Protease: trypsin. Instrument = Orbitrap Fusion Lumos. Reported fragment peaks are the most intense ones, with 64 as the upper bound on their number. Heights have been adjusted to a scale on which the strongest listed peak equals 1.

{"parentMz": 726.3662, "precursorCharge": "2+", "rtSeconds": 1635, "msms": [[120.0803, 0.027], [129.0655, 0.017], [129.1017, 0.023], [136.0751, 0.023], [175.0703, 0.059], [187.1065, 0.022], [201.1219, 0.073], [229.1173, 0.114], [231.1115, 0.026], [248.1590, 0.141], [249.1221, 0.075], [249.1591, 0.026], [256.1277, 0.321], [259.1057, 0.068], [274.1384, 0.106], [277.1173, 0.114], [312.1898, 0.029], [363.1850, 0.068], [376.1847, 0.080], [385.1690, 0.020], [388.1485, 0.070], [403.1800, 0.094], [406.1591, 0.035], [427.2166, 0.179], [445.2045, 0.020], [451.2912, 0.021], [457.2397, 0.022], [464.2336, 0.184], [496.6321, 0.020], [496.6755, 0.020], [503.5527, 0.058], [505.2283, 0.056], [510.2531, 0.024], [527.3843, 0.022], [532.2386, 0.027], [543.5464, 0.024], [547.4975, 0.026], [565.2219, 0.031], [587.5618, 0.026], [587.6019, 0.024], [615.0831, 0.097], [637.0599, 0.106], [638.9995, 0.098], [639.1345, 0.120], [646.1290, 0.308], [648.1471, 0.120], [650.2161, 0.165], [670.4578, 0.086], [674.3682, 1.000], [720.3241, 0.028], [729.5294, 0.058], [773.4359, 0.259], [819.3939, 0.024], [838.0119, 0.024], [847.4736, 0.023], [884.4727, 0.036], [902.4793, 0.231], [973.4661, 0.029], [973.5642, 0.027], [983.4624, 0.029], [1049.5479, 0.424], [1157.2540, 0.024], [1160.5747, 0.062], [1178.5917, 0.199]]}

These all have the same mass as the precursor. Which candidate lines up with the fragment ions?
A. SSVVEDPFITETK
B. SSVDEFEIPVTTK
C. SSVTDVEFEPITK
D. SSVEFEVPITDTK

D, sequence SSVEFEVPITDTK. A count of matched b and y ions gives 4 for A, 4 for B, 4 for C and 11 for D.

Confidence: 99%
Ions assigned: {"immonium F": 120.0803, "y1-H2O": 129.1017, "b2": 175.0703, "internal SV": 187.1065, "internal VE-CO": 201.1219, "internal VE": 229.1173, "y2": 248.1590, "internal EF-CO": 249.1221, "b3-H2O": 256.1277, "internal EF-H2O": 259.1057, "b3": 274.1384, "internal EF": 277.1173, "internal PIT": 312.1898, "y3": 363.1850, "internal VEF": 376.1847, "b4-H2O": 385.1690, "internal EFE-H2O": 388.1485, "b4": 403.1800, "internal EFE": 406.1591, "internal PITD": 427.2166, "y4": 464.2336, "internal VEFE": 505.2283, "b5-H2O": 532.2386, "y6": 674.3682, "y7": 773.4359, "y8-H2O": 884.4727, "y8": 902.4793, "y9": 1049.5479, "y10-H2O": 1160.5747, "y10": 1178.5917}